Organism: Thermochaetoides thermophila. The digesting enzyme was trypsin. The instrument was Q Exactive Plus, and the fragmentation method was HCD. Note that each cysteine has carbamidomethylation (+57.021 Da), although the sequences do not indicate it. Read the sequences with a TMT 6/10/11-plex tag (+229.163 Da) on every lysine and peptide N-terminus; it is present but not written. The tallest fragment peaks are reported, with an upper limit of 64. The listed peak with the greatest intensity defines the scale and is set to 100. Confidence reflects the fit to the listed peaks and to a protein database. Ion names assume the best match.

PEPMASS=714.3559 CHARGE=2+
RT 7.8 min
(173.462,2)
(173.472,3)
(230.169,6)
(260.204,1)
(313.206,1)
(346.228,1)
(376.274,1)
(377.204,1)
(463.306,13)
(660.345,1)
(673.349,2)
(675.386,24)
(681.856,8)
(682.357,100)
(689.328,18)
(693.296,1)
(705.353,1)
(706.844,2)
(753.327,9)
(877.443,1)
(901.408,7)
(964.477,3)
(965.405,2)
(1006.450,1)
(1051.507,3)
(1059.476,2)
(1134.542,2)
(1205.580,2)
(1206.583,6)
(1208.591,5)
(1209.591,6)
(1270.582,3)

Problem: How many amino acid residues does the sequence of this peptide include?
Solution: It has 9 residues.

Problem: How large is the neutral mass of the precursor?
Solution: 1426.697 Da, which is the difference m/z − 1.00728 multiplied by 2.

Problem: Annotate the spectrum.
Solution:
- 230.169: tag ion
- 376.274: y1
- 377.204: b1
- 463.306: y2
- 675.386: y4
- 682.357: p-CH4SO++
- 689.328: b5-CH4SO
- 705.353: p-H2O++
- 753.327: b5
- 877.443: y6
- 901.408: b7-CH4SO
- 964.477: y7
- 965.405: b7
- 1051.507: y8

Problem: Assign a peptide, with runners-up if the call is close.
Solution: M[+15.9949]SSSDPDSK
ID confidence: 0.99
Next best: none close

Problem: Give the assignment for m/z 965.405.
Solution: Peak at m/z 965.405, assigned b7: the first 7 residues (MSSSDPD), charge 1+.

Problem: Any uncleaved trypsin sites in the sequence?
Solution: None present.

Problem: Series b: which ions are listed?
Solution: b1, b5 and b7.

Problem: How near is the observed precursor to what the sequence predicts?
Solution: Since the calculated m/z is 714.3581, the error works out to -3.0 ppm.